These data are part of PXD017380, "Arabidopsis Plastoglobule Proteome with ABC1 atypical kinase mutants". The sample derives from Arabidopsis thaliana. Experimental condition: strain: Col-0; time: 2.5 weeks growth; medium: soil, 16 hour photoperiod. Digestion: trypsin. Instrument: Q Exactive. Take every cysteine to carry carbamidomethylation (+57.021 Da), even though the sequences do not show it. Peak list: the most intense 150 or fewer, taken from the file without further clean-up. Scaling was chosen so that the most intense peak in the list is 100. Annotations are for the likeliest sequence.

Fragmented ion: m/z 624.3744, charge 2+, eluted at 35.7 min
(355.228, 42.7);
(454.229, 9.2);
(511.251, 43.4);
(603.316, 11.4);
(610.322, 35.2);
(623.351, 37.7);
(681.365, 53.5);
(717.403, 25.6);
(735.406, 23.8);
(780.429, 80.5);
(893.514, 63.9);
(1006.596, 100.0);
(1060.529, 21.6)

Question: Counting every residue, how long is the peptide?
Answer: The peptide has 12 residues.

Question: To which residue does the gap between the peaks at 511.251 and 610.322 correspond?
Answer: Gap of 99.071 observed, consistent with residue mass 99.068 for valine (V).

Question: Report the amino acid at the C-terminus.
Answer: K = lysine.

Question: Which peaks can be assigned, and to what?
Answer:
- b3, 355.228
- y4, 454.229
- y5, 511.251
- y6, 610.322
- y7, 681.365
- y8, 780.429
- y9, 893.514
- y10, 1006.596

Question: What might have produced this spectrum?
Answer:
* LQLIVAVGYSGK (99%)

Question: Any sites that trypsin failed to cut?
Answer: Zero missed sites.

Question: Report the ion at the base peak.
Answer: m/z 1006.596: y10, the last 10 residues (LIVAVGYSGK), charge 1+.